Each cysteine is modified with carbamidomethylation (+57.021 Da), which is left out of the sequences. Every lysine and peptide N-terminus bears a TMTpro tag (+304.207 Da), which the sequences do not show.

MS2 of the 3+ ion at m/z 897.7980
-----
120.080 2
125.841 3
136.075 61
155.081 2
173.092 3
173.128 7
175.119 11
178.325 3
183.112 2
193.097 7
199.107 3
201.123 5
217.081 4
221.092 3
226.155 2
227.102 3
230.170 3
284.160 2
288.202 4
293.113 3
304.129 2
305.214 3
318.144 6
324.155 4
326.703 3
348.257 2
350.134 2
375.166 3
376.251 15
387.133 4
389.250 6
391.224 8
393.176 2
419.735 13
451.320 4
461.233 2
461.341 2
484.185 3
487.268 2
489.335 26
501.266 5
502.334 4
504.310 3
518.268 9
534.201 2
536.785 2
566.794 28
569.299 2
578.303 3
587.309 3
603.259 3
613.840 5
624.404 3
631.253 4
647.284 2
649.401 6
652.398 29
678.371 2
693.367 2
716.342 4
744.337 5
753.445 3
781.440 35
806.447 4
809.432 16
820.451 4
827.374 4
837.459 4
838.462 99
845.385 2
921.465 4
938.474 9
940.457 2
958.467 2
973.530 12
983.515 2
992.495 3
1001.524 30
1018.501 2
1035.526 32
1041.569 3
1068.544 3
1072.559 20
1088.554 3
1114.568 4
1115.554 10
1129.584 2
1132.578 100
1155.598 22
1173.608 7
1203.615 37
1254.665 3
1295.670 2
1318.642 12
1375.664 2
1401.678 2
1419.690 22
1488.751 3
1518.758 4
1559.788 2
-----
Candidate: ALYEGYATVTDAPPECFLTLR
Est. probability: 90%
Modified residues: only the fixed ones; Elemental formula: C116[13C]7H188N26[15N]2O37S; Matched intensity: 86%; Bonds covered: 20 of 20; Protein: Dipeptidyl peptidase 3 (DPP3, Q9NY33); Position in protein: 639-659; Protein's organism: Homo sapiens; Order not fixed by the main ion series: none
Annotation:
1132.58: y9
838.46: b5
136.08: Y immonium
1203.62: y10
781.44: b4
1035.53: y8
1001.52: b6
652.40: b3
566.79: y9(2+)
489.34: b2
1155.60: b8-H2O
1419.69: y12
1072.56: b7
809.43: y6
376.25: b1
1318.64: y11
973.53: a6
175.12: y1
1115.55: y9-NH3
938.47: y7
518.27: y8(2+)
173.13: internal TV-CO
1173.61: b8
193.10: internal GY-CO
649.40: y5
389.25: y3
201.12: internal TV
744.34: internal PPECFL
288.20: y2
324.16: internal PPE
217.08: internal TD
1518.76: y13
631.25: internal PPECF
1114.57: y9-H2O
387.13: internal PEC
502.33: y4
820.45: b5-H2O
1488.75: b11
305.21: tag ion
624.40: a3
484.19: internal PPEC
753.45: a4
173.09: internal AT
221.09: internal GY
1254.67: b9-H2O
227.10: internal PE
293.11: internal YE
199.11: internal PE-CO
461.34: a2
155.08: internal AT-H2O
350.13: internal YEG
183.11: internal TV-H2O
348.26: a1
393.18: internal GYAT
534.20: internal PECF
120.08: F immonium
1401.68: y12-H2O
647.28: internal PECFL
1559.79: b12
983.52: b6-H2O
1018.50: y8-NH3

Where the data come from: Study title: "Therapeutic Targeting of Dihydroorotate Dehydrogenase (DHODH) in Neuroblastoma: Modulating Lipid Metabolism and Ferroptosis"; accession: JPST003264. The material is from Homo sapiens. The study tests whether the multi-kinase inhibitor Regorafenib acts through DHODH inhibition in neuroblastoma. Proteomes of SK-N-BE(2)C cells treated with Regorafenib or DMSO were compared with DHODH shRNA knockdown and LacZ control cells, three biological replicates each. All samples were multiplexed in one TMTpro 18-plex set and fractionated. Cells lysed in SDC/SLS phase-transfer buffer, reduced, alkylated, Lys-C/trypsin digested, TMTpro 18-plex labelled, pooled, high-pH reversed-phase fractionated into 8 fractions; nano-LC C18 50 min gradient, Orbitrap Fusion Lumos DDA HCD MS2. The sample: strain: SK-N-BE(2)C; material: cells; medium: DMEM with 10% fetal bovine serum; mixed conditions: Regorafenib vs DMSO vehicle, DHODH shRNA knockdown vs LacZ control; fraction: fraction 7. Proteins were digested with trypsin. MS/MS on Orbitrap Fusion Lumos, fragmentation by HCD.